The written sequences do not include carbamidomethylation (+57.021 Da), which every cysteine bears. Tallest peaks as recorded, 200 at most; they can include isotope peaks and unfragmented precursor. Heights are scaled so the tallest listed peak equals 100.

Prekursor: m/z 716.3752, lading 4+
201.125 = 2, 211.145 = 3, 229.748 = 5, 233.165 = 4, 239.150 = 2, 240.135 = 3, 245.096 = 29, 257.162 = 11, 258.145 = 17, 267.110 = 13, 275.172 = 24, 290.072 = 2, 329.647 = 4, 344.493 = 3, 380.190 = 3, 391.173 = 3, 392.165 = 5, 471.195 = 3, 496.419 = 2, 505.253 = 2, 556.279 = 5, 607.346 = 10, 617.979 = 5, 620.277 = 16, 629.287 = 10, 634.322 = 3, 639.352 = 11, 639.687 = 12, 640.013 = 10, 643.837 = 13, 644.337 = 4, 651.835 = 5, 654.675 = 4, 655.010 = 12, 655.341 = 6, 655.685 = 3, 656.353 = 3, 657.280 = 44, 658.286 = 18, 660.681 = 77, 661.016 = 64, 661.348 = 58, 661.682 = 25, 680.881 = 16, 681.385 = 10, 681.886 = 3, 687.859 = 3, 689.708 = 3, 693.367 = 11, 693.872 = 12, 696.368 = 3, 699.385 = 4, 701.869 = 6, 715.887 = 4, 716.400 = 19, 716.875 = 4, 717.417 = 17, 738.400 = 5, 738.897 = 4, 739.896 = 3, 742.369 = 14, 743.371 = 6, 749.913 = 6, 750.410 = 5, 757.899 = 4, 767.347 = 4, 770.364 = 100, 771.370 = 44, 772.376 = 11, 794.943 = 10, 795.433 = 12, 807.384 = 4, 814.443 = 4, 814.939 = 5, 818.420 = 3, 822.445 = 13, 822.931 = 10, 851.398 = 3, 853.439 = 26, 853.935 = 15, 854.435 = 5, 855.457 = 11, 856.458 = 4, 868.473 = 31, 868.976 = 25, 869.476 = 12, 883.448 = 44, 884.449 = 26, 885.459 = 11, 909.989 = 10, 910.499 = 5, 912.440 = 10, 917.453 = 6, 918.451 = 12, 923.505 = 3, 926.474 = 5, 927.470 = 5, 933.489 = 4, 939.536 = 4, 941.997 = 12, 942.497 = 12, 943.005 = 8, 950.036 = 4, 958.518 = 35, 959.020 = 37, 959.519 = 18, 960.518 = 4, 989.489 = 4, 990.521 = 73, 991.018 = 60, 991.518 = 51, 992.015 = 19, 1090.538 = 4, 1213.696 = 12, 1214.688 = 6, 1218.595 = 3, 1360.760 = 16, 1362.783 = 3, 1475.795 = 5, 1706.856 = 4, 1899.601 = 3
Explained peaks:
* 275.172 = y2
* 1213.696 = y10
* 607.346 = y10²⁺
* 1360.760 = y11
* 680.881 = y11²⁺
* 1475.795 = y12
* 738.400 = y12²⁺
* 794.943 = y13²⁺
* 868.473 = y14²⁺
* 941.997 = y15²⁺
* 990.521 = y16²⁺
* 660.681 = y16³⁺
* 267.110 = b2
* 471.195 = b4
* 657.280 = b5
* 770.364 = b6
* 883.448 = b7
* 257.162 = y2-H2O
* 258.145 = y2-NH3
* 909.989 = y15-CH4SO²⁺
* 933.489 = y15-NH3²⁺
* 958.518 = y16-CH4SO²⁺
* 629.287 = a5
* 742.369 = a6
* 855.457 = a7
* 201.125 = internal-LS
* 211.145 = internal-IP
* 245.096 = internal-PM(ox)
* 392.165 = internal-PM(ox)F
* 505.253 = internal-IPM(ox)F
* 620.277 = internal-PM(ox)FLD
* 767.347 = internal-PM(ox)FLDF
* 658.286 = b5 iso1
* 661.016 = y16³⁺ iso1
* 661.348 = y16³⁺ iso2
* 661.682 = y16³⁺ iso3
* 681.385 = y11²⁺ iso1
* 681.886 = y11²⁺ iso2
* 738.897 = y12²⁺ iso1
* 743.371 = a6 iso1
* 771.370 = b6 iso1
* 772.376 = b6 iso2
* 856.458 = a7 iso1
* 868.976 = y14²⁺ iso1
* 869.476 = y14²⁺ iso2
* 884.449 = b7 iso1
* 885.459 = b7 iso2
* 910.499 = y15-CH4SO²⁺ iso1
* 942.497 = y15²⁺ iso1
* 943.005 = y15²⁺ iso2
* 959.020 = y16-CH4SO²⁺ iso1
* 959.519 = y16-CH4SO²⁺ iso2
* 991.018 = y16²⁺ iso1
* 991.518 = y16²⁺ iso2
* 992.015 = y16²⁺ iso3
Putative peptide: HEFGWIIPM(ox)FLDFPLSERKLDQK
Confidence: 99%
PTMs: oxidation on M9
Formula: C135H200N32O35S
Calculated mass: 2861.4575 Da
Share of listed intensity explained: 74%
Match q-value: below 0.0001
From protein: Liver carboxylesterase 1 (Ces1, Q8VCC2)
Location: 352-374
Protein's organism: Mus musculus
Observed mass: 2861.472 Da

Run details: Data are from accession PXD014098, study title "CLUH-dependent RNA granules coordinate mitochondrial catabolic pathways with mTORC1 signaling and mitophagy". The biological material was derived from Mus musculus. The sample: material: primary hepatocytes; genotype: liver-specific Cluh knockout. Proteins were digested with trypsin. Mass spectrometer: Q Exactive. Fragmentation method: HCD.